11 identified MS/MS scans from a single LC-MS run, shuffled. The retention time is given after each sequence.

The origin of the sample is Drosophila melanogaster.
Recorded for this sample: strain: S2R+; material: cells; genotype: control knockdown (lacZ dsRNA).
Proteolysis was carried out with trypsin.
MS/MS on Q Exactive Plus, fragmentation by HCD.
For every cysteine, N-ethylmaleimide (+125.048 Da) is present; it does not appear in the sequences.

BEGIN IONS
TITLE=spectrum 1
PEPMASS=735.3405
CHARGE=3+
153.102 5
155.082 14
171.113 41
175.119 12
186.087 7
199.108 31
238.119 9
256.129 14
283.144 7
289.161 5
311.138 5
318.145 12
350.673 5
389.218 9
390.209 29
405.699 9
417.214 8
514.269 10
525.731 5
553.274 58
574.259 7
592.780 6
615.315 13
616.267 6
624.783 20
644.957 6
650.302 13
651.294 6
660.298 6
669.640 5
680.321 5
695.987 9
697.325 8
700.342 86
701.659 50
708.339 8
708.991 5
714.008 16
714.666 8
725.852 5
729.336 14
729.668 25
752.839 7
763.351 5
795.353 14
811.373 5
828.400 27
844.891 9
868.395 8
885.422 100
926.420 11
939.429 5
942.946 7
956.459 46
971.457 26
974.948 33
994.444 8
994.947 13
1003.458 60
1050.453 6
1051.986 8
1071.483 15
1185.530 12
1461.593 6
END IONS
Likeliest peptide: TPGPYVKEM[+15.9949]NDAGQFYTNR
Match confidence: 99%
Assigned peaks: 155.082 is internal PG, 171.113 is a2, 175.119 is y1, 186.087 is internal GQ, 199.108 is b2, 238.119 is b3-H2O, 256.129 is b3, 283.144 is internal FY-CO, 289.161 is y2, 311.138 is internal FY, 318.145 is internal GPY, 350.673 is y5^2, 390.209 is y3, 405.699 is y6-H2O^2, 417.214 is internal GPYV, 514.269 is internal PGPYV, 553.274 is y4, 615.315 is b6, 616.267 is b11-NH3^2, 624.783 is b11^2, 650.302 is y16^3, 651.294 is b12-H2O^2, 660.298 is b12^2, 700.342 is y5, 701.659 is y18^3, 714.008 is precursor-CH4SO^3, 729.336 is precursor-H2O^3, 729.668 is precursor-NH3^3, 752.839 is b14^2, 763.351 is y13-CH4SO^2, 795.353 is y13^2, 811.373 is y6-NH3, 828.400 is y6, 844.891 is y14^2, 868.395 is y7-NH3, 885.422 is y7, 926.420 is y15^2, 939.429 is y8-NH3, 942.946 is y16-CH4SO^2, 956.459 is y8, 971.457 is y17-CH4SO^2, 974.948 is y16^2, 994.444 is y17-H2O^2, 994.947 is y17-NH3^2, 1003.458 is y17^2, 1051.986 is y18^2, 1071.483 is y9, 1185.530 is y10
Retention time: 95.1 min

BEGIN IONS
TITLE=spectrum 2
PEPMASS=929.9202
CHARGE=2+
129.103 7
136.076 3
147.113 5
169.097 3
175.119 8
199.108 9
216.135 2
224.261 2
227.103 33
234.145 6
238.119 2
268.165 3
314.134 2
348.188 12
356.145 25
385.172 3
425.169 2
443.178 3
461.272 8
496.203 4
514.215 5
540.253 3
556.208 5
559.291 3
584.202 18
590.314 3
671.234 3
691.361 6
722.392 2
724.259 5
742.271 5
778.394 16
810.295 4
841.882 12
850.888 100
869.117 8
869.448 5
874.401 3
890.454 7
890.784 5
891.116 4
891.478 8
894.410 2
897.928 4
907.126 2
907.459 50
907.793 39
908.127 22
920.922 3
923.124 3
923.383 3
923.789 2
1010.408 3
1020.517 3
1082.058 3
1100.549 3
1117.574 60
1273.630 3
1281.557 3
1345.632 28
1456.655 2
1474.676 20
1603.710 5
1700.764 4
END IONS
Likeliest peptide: ASPEECPELSTEINSK
Match confidence: 99%
Assigned peaks: 129.103 is y1-H2O, 147.113 is y1, 199.108 is internal PE-CO, 216.135 is y2-H2O, 227.103 is internal PE, 234.145 is y2, 238.119 is b3-H2O, 314.134 is internal SPE, 348.188 is y3, 356.145 is internal PEE, 385.172 is b4, 443.178 is internal SPEE, 461.272 is y4, 496.203 is b5-H2O, 514.215 is b5, 559.291 is y10^2, 584.202 is internal PEEC, 590.314 is y5, 691.361 is y6, 724.259 is b6-H2O, 742.271 is b6, 778.394 is y7, 810.295 is internal PEECPE, 841.882 is y14-H2O^2, 850.888 is y14^2, 891.478 is y8, 894.410 is y15^2, 920.922 is precursor-H2O^2, 1020.517 is y9, 1100.549 is y10-NH3, 1117.574 is y10, 1345.632 is y11, 1456.655 is y12-H2O, 1474.676 is y12, 1603.710 is y13, 1700.764 is y14
Retention time: 127.4 min

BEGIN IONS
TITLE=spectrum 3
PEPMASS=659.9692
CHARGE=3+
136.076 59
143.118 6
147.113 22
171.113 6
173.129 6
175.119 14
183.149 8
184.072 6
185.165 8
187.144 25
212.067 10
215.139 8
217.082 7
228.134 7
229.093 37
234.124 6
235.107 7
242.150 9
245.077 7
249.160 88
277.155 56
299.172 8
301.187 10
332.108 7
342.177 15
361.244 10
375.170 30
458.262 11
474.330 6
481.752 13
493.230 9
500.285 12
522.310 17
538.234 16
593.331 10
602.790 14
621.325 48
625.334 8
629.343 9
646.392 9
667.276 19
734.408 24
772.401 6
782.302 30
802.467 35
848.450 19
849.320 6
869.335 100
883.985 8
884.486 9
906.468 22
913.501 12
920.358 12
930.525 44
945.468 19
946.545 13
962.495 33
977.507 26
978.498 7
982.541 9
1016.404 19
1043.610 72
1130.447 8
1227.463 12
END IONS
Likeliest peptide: KLSEYINNFSDEYCK
Match confidence: 99%
Assigned peaks: 136.076 is Imm-Y, 147.113 is y1, 332.108 is internal SDE, 342.177 is internal INN, 375.170 is y2, 458.262 is b4, 481.752 is b8^2, 493.230 is internal LSEY, 538.234 is y3, 593.331 is a5, 621.325 is b5, 667.276 is y4, 734.408 is b6, 782.302 is y5, 848.450 is b7, 869.335 is y6, 945.468 is b8-NH3, 962.495 is b8, 1016.404 is y7, 1130.447 is y8, 1227.463 is y9-NH3
Retention time: 150.2 min

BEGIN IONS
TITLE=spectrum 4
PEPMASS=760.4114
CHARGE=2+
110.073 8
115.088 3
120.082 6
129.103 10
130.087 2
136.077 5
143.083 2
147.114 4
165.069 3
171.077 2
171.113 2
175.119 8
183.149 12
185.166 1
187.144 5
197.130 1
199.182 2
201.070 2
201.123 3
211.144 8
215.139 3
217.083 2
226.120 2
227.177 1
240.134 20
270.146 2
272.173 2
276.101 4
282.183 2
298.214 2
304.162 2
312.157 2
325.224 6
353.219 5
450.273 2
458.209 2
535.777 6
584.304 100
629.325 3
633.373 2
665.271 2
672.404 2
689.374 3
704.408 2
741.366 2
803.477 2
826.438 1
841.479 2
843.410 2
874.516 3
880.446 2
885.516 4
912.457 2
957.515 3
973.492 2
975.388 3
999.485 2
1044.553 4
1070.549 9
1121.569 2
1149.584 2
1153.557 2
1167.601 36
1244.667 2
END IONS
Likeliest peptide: AAPLPPGEDLLAAER
Match confidence: 99%
Assigned peaks: 115.088 is a2, 143.083 is b2, 175.119 is y1, 183.149 is internal PL-CO, 199.182 is internal LL-CO, 211.144 is internal PL, 227.177 is internal LL, 240.134 is b3, 282.183 is internal APL, 298.214 is internal LLA, 304.162 is y2, 325.224 is a4, 353.219 is b4, 450.273 is b5, 535.777 is y10^2, 584.304 is y11^2, 672.404 is y6, 689.374 is y13^2, 973.492 is y9, 1070.549 is y10, 1149.584 is y11-H2O, 1167.601 is y11
Retention time: 143.3 min

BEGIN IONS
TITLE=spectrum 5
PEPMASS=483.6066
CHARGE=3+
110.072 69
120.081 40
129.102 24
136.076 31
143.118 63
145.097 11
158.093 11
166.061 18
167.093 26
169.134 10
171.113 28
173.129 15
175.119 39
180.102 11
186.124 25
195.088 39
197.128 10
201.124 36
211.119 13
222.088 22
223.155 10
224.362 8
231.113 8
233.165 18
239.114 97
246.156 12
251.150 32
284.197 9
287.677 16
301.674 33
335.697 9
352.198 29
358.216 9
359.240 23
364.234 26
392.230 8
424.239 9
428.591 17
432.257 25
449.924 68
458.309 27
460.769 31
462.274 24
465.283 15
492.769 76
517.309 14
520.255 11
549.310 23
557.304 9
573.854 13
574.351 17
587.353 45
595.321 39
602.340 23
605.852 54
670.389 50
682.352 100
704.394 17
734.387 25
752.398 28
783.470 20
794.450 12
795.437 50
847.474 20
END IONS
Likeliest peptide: THILHLM[+15.9949]EVLAR
Match confidence: 99%
Assigned peaks: 110.072 is Imm-H, 158.093 is y1-NH3, 175.119 is y1, 211.119 is a2, 239.114 is b2, 246.156 is y2, 284.197 is internal VLA, 301.674 is b5^2, 352.198 is b3, 358.216 is b6^2, 359.240 is y3, 364.234 is internal HIL, 424.239 is y7^2, 449.924 is y11^3, 458.309 is y4, 460.769 is y8-CH4SO^2, 462.274 is precursor-CH4SO^3, 465.283 is b4, 492.769 is y8^2, 517.309 is y9-CH4SO^2, 549.310 is y9^2, 573.854 is y10-CH4SO^2, 574.351 is y10-CH4SO^2 13C, 587.353 is y5, 602.340 is b5, 605.852 is y10^2, 670.389 is y6-CH4SO, 734.387 is y6, 783.470 is y7-CH4SO, 847.474 is y7
Retention time: 107.0 min

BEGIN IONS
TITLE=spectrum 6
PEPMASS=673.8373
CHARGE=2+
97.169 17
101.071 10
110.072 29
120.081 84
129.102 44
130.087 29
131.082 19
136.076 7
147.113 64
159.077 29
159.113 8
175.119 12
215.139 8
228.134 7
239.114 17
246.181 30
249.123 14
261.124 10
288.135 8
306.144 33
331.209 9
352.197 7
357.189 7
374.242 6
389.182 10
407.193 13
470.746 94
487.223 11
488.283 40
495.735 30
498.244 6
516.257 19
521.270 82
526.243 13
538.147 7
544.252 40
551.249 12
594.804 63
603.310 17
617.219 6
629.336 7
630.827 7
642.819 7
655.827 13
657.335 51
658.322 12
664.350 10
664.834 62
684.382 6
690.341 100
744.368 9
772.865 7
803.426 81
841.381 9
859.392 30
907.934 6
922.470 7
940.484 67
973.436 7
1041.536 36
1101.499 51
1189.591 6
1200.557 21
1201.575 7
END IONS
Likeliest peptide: SAFTHLSDNQVK
Match confidence: 99%
Assigned peaks: 101.071 is Imm-Q, 110.072 is Imm-H, 120.081 is Imm-F, 129.102 is y1-H2O, 130.087 is y1-NH3, 131.082 is a2, 147.113 is y1, 159.077 is b2, 228.134 is internal QV, 239.114 is internal TH, 246.181 is y2, 249.123 is internal FT, 288.135 is b3-H2O, 306.144 is b3, 352.197 is internal THL, 374.242 is y3, 389.182 is b4-H2O, 407.193 is b4, 470.746 is y8^2, 487.223 is b9^2, 488.283 is y4, 516.257 is a5, 521.270 is y9^2, 526.243 is b5-H2O, 544.252 is b5, 551.249 is b10^2, 594.804 is y10^2, 603.310 is y5, 629.336 is a6, 657.335 is b6, 664.834 is precursor-H2O^2, 690.341 is y6, 744.368 is b7, 803.426 is y7, 841.381 is b8-H2O, 859.392 is b8, 922.470 is y8-H2O, 940.484 is y8, 973.436 is b9, 1041.536 is y9, 1101.499 is b10, 1200.557 is b11
Retention time: 68.9 min

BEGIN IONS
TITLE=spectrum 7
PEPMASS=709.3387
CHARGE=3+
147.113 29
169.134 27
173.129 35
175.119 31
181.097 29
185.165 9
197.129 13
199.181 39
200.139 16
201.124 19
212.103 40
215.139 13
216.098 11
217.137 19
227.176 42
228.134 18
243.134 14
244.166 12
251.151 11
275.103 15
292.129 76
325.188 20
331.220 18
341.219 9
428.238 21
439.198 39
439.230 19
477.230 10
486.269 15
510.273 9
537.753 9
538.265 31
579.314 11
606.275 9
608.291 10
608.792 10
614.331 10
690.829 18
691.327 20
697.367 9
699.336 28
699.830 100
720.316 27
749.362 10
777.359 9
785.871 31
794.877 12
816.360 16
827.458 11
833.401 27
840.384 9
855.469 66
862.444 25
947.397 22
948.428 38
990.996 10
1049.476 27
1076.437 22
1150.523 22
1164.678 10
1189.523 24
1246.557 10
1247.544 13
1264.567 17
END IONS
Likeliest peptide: YQFVPNINTTDLNENSEK
Match confidence: 99%
Assigned peaks: 147.113 is y1, 275.103 is b2-NH3, 292.129 is b2, 325.188 is internal PNI, 439.198 is b3, 439.230 is internal PNIN, 477.230 is y4, 510.273 is a4, 538.265 is b4, 606.275 is y5, 720.316 is y6, 749.362 is b6, 785.871 is y14-H2O^2, 794.877 is y14^2, 833.401 is y7, 862.444 is b7, 948.428 is y8, 1049.476 is y9, 1150.523 is y10, 1246.557 is y11-H2O, 1247.544 is y11-NH3, 1264.567 is y11
Apparently also in the isolation window: LLIEMTENCPK/2 at m/z 708.35, with 227.176 is b2, 244.166 is y2, 816.360 is y6, 947.397 is y7, 1076.437 is y8, 1189.523 is y9
Retention time: 152.0 min

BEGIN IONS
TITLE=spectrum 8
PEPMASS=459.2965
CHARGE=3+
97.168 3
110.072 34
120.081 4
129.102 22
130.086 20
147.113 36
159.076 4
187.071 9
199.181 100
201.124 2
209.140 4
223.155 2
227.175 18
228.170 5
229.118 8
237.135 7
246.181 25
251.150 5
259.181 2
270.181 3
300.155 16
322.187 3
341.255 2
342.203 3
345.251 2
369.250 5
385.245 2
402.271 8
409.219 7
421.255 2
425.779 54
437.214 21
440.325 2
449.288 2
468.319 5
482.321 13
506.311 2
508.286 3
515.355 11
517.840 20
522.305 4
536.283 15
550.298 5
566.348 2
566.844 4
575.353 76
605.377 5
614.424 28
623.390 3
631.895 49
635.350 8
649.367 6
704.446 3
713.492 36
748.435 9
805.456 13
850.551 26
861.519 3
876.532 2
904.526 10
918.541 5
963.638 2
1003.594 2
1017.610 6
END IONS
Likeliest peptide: LLDALHVVLGVVK
Match confidence: 90%
Assigned peaks: 110.072 is Imm-H, 129.102 is y1-H2O, 130.086 is y1-NH3, 147.113 is y1, 159.076 is internal DA-CO, 187.071 is internal DA, 199.181 is a2, 201.124 is internal LD-CO, 209.140 is internal HV-CO, 223.155 is internal LH-CO, 227.175 is b2, 228.170 is y2-H2O, 229.118 is internal LD, 237.135 is internal HV, 246.181 is y2, 251.150 is internal LH, 270.181 is internal VLG, 300.155 is internal LDA, 322.187 is internal ALH, 342.203 is b3, 345.251 is y3, 369.250 is internal VVLG, 385.245 is y4-NH3, 402.271 is y4, 421.255 is internal ALHV, 425.779 is y8^2, 437.214 is internal DALH, 449.288 is internal LHVV, 482.321 is y9^2, 515.355 is y5, 517.840 is y10^2, 566.348 is y11-H2O^2, 566.844 is y11-NH3^2, 575.353 is y11^2, 614.424 is y6, 631.895 is y12^2, 713.492 is y7, 850.551 is y8, 861.519 is b8, 963.638 is y9
Retention time: 210.1 min

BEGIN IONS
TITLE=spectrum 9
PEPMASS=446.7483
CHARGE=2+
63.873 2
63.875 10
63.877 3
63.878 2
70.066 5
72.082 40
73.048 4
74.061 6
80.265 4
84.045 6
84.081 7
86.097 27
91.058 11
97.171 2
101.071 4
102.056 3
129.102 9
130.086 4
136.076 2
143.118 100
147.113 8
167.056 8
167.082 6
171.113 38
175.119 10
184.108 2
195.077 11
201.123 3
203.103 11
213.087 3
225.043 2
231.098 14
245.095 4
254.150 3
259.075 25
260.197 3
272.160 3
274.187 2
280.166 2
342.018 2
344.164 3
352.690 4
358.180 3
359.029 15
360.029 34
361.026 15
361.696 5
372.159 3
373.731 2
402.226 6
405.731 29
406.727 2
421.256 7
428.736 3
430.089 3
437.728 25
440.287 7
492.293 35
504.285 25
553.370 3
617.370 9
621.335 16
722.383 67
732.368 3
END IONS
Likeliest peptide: AVTEAFVR
Match confidence: 99%
Assigned peaks: 72.082 is Imm-V, 74.061 is Imm-T, 84.045 is Imm-E-H2O, 102.056 is Imm-E, 143.118 is a2, 171.113 is b2, 175.119 is y1, 201.123 is internal VT, 203.103 is internal TE-CO, 213.087 is internal TE-H2O, 231.098 is internal TE, 254.150 is b3-H2O, 272.160 is b3, 274.187 is y2, 352.690 is y6-H2O^2, 361.696 is y6^2, 402.226 is y7-H2O^2, 421.256 is y3, 492.293 is y4, 621.335 is y5, 722.383 is y6
Retention time: 77.2 min

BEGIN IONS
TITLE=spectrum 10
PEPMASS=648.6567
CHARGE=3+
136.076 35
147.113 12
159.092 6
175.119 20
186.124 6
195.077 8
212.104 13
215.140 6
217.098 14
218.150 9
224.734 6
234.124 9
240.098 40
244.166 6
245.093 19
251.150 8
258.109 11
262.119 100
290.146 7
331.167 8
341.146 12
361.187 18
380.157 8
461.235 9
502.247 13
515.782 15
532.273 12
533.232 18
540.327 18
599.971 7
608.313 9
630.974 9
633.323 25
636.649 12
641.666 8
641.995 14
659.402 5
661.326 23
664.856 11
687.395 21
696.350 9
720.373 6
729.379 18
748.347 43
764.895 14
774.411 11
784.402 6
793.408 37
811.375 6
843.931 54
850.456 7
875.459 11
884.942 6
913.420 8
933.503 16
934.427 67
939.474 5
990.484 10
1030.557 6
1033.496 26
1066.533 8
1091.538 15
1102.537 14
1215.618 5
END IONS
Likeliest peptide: EQTGAELLYKDHCIAK
Match confidence: 99%
Assigned peaks: 136.076 is Imm-Y, 147.113 is y1, 218.150 is y2, 240.098 is b2-H2O, 258.109 is b2, 341.146 is b3-H2O, 461.235 is y7-H2O^2, 608.313 is y9^2, 664.856 is y10^2, 696.350 is y5, 720.373 is y11-H2O^2, 729.379 is y11^2, 764.895 is y12^2, 784.402 is y13-H2O^2, 793.408 is y13^2, 811.375 is y6, 843.931 is y14^2, 939.474 is y7, 1102.537 is y8, 1215.618 is y9
Apparently also in the isolation window: FNVWDTAGQEK/2 at m/z 647.81, with 262.119 is b2, 361.187 is b3, 532.273 is y5, 633.323 is y6, 748.347 is y7, 934.427 is y8, 1033.496 is y9
Retention time: 114.1 min

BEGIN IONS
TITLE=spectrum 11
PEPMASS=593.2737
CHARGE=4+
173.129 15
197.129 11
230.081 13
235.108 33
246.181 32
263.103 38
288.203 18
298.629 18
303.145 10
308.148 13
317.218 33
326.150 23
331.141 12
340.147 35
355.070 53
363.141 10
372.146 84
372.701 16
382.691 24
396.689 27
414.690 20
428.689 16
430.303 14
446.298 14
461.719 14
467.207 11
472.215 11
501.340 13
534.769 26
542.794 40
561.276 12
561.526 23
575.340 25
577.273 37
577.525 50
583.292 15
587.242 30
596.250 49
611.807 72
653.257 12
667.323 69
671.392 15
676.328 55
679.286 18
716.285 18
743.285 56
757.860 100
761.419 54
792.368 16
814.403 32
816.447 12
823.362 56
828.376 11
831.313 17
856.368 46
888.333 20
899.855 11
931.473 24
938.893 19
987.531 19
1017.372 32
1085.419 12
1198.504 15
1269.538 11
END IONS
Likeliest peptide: YRM[+15.9949]EM[+15.9949]LYEGPHDDEAAIAVK
Match confidence: 99%
Assigned peaks: 246.181 is y2, 298.629 is b4^2, 303.145 is b2-NH3, 317.218 is y3, 363.141 is b5-H2O^2, 372.146 is b5^2, 428.689 is b6^2, 430.303 is y4, 467.207 is b3, 501.340 is y5, 534.769 is y10^2, 577.273 is precursor-CH4SO^4, 577.525 is precursor-CH4SO^4 13C, 583.292 is y11^2, 596.250 is b4, 611.807 is y12^2, 667.323 is y13-H2O^2, 676.328 is y13^2, 679.286 is b5-CH4SO, 743.285 is b5, 757.860 is y14^2, 792.368 is b6-CH4SO, 814.403 is y15^2, 816.447 is y8, 828.376 is a6, 856.368 is b6, 899.855 is b14^2, 931.473 is y9
Apparently also in the isolation window: RAEDDEDGEWETVVK/3 at m/z 593.27, with 446.298 is y4, 472.215 is b4, 575.340 is y5, 587.242 is b5, 716.285 is b6, 761.419 is y6, 831.313 is b7, 888.333 is b8, 1017.372 is b9
Retention time: 100.9 min